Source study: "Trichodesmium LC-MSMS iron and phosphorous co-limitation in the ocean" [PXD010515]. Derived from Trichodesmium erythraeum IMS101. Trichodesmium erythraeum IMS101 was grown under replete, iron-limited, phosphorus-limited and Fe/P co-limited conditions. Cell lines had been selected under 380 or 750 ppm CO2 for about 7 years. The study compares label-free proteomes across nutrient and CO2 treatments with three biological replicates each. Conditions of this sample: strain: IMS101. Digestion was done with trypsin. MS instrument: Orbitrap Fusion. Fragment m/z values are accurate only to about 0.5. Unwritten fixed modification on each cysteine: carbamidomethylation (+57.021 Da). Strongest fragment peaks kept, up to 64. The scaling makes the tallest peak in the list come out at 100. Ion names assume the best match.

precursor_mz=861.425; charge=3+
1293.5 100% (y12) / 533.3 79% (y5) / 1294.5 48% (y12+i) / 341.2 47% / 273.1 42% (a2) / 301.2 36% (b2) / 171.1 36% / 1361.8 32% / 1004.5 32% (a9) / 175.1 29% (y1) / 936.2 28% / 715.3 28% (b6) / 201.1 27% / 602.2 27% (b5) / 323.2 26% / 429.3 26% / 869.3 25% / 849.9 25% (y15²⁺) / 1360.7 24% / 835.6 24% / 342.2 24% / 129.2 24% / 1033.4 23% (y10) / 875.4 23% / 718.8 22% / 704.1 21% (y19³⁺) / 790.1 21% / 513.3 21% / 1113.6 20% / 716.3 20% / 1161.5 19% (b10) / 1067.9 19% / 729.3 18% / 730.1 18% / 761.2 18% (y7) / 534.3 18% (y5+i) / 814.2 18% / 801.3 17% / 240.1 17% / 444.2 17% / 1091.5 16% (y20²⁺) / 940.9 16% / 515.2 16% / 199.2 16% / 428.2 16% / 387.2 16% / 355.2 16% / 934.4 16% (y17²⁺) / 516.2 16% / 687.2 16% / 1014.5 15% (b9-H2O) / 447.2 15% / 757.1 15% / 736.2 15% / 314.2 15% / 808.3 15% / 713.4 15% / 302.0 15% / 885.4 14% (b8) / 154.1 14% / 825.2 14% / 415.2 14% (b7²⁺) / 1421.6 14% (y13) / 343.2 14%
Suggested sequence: HYTAELLGFEKPYANSLDGVSDR
Assignment confidence: almost certain, 99%
Modified residues: none
Calculated monoisotopic mass: 2581.2449 Da
Explained intensity: 42%
Protein: Argininosuccinate lyase (argH, Q118A3)
Location: 213-235
Neutral mass: 2581.253 Da
Residues the ladder does not order: H1-Y2, F9-E10, P12-Y13, A14-S16, L17-D18, G19-D22